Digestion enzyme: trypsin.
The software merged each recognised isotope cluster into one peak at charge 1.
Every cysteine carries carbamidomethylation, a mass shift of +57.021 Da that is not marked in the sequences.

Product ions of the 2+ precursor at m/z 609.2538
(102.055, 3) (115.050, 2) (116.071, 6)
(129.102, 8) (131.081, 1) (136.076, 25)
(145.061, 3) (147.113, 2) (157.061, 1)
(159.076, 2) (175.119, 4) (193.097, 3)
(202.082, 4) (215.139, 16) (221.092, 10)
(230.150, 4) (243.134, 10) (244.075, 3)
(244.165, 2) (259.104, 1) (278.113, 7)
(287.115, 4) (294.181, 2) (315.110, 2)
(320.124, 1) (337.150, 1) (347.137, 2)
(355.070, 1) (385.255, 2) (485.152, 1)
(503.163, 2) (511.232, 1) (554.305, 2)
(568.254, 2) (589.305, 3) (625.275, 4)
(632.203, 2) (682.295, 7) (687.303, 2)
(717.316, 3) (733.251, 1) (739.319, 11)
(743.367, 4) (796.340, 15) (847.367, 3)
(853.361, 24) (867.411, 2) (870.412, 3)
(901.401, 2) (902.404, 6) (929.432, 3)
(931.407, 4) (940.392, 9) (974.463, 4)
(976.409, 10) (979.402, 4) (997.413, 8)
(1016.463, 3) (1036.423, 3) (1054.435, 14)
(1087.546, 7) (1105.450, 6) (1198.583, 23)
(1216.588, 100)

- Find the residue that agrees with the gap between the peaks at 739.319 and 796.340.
  The peaks are 57.021 apart, matching glycine (G) with residue mass 57.021.

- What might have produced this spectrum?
  YGGSGGGGGGGCFK (very strong)

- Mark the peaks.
  147.113	y1
294.181	y2
511.232	y4
568.254	y5
625.275	y6
682.295	y7
739.319	y8
796.340	y9
853.361	y10
940.392	y11
997.413	y12
1054.435	y13
221.092	b2
278.113	b3
129.102	y1-H2O
979.402	y12-H2O
1036.423	y13-H2O
347.137	b4-H2O
193.097	a2
202.082	GGS internal
259.104	GGSG internal
136.076	Y immonium

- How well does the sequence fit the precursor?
  Referenced to the computed m/z of 609.2538, the error is -0.1 ppm.

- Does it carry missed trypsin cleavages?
  Missed sites: 0.

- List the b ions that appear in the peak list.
  b2 and b3.

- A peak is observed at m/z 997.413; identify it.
  The ion y12 accounts for m/z 997.413: the last 12 residues (GSGGGGGGGCFK), charge 1+.